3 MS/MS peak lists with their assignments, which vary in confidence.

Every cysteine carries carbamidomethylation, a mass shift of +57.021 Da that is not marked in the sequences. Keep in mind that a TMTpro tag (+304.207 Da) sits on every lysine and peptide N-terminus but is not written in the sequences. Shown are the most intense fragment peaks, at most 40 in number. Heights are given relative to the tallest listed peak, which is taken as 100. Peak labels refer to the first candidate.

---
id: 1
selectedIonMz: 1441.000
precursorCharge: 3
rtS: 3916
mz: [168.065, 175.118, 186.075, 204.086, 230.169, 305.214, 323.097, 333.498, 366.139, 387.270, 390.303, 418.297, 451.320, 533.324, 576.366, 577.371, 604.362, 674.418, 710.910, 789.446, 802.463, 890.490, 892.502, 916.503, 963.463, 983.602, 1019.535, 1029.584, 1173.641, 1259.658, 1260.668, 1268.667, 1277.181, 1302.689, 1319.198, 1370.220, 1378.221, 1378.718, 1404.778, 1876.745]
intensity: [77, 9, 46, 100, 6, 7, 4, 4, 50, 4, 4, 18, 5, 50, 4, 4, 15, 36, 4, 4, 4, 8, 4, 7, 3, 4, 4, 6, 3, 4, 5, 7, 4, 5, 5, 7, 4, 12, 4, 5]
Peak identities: nothing assigned
Rank 1: unidentified

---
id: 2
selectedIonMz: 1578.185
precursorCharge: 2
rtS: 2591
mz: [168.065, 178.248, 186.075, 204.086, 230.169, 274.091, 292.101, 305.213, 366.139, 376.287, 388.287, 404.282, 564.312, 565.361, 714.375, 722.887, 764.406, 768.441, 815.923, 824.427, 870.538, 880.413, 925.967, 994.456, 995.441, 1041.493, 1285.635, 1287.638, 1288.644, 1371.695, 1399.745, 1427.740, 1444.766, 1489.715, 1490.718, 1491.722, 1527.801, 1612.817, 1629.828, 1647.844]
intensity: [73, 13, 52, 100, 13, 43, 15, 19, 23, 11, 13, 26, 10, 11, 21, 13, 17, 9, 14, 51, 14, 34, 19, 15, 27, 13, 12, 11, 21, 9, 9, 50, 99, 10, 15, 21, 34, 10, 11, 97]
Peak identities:
565.36 y2 +NK
1041.49 y6
404.28 b1 +V
564.31 b2 +C
880.41 b5 +SND
994.46 b6 +N
376.29 a1
168.07 ox HexNAc-2H2O
186.08 ox HexNAc-H2O
204.09 ox HexNAc
274.09 ox NeuAc-H2O
292.10 ox NeuAc
366.14 ox HexHexNAc
722.89 Y0(2+)
824.43 Y1(2+)
925.97 Y2(2+)
1444.77 Y0
1647.84 Y1
305.21 tag ion
Rank 1: VCSNDN(+1710.60)K
Probability: 90%
Molecular formula: C112[13C]14H209N17[15N]4O68S

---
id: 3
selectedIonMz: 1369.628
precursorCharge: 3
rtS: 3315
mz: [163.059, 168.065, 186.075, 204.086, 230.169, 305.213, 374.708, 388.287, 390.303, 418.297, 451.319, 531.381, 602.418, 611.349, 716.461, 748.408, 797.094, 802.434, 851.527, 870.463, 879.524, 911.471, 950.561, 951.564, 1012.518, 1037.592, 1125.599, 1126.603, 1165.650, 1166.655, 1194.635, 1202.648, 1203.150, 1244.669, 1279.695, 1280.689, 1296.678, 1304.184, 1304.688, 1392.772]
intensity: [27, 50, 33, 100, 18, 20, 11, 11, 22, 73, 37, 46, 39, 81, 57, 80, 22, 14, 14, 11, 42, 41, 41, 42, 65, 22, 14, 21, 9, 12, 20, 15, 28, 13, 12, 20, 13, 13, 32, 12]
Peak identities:
451.32 y1 +K
611.35 y2 +C
748.41 y3 +H
374.71 y3(2+)
911.47 y4 +Y
1012.52 y5 +T
1125.60 y6 +I
418.30 b1 +L
531.38 b2 +L
602.42 b3 +A
716.46 b4 +N
879.52 b5 +Y
950.56 b6 +A
1037.59 b7 +S
1165.65 b8 +Q
1279.70 b9 +N
1392.77 b10 +I
390.30 a1
851.53 a5
168.07 ox HexNAc-2H2O
186.08 ox HexNAc-H2O
204.09 ox HexNAc
1202.65 Y0(2+)
1304.18 Y1(2+)
305.21 tag ion
951.56 b6 isotope
1166.66 b8 isotope
1203.15 Y0(2+) isotope
1304.69 Y1(2+) isotope
Rank 1: LLANYASQN(+1702.58)ITYHCK
Probability: 90%
Molecular formula: C159[13C]14H278N26[15N]4O80S

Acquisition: Organism: Homo sapiens. Conditioned medium (secretome) of IMR-90 fibroblasts; trypsin digestion, TMT labelling, pooling and fractionation; LC-MS/MS on an Orbitrap Fusion Lumos. Sample conditions: strain: IMR-90; material: lung fibroblast culture supernatant (secretome); method: TMT multiplexed, Orbitrap Fusion Lumos; extract: tryptic peptides. The protease here was trypsin.